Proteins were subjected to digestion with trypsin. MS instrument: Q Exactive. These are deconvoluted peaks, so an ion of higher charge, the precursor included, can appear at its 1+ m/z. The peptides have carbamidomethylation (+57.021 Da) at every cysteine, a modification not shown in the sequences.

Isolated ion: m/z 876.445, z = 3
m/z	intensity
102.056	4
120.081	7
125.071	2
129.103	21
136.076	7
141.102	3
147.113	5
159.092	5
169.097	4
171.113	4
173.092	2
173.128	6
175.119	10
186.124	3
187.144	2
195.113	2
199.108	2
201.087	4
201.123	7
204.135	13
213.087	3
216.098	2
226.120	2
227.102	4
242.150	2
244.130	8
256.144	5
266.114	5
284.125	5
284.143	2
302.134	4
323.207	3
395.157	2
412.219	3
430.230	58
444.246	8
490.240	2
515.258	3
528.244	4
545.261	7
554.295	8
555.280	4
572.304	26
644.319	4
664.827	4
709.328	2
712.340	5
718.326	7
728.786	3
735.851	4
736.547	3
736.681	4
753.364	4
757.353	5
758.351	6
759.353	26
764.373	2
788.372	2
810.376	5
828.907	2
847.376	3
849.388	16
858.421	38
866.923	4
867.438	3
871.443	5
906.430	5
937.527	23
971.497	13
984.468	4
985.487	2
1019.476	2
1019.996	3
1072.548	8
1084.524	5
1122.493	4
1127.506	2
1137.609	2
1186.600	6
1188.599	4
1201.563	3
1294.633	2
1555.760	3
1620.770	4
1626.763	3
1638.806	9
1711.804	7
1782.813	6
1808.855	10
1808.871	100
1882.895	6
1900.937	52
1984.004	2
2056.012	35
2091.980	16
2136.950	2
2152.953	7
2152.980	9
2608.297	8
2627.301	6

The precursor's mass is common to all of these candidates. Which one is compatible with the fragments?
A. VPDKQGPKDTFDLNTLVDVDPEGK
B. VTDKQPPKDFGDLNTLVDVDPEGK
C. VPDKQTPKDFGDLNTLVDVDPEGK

B. b and y ion matches: 14 for A, 18 for B and 14 for C.

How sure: 0.99
Fragment annotation: y4 (430.230) | y8 (858.421) | y19 (2056.012) | y7 (759.353) | b5 (572.304) | y1-H2O (129.103) | y9 (971.497) | y2 (204.135) | b15-H2O (1638.806) | b4 (444.246) | b5-H2O (554.295) | y10 (1072.548) | y5 (545.261) | Imm-F (120.081) | b2 (201.123) | y11 (1186.600) | a2 (173.128) | y1 (147.113) | int. PEG (284.125) | int. PEG-H2O (266.114) | b12++ (664.827) | y6 (644.319) | Imm-E (102.056) | b5-NH3 (555.280) | int. PPK (323.207) | y4-H2O (412.219) | y2-H2O (186.124) | b14 (1555.760) | y19-NH3++ (1019.996) | b15++ (828.907) | b18 (1984.004)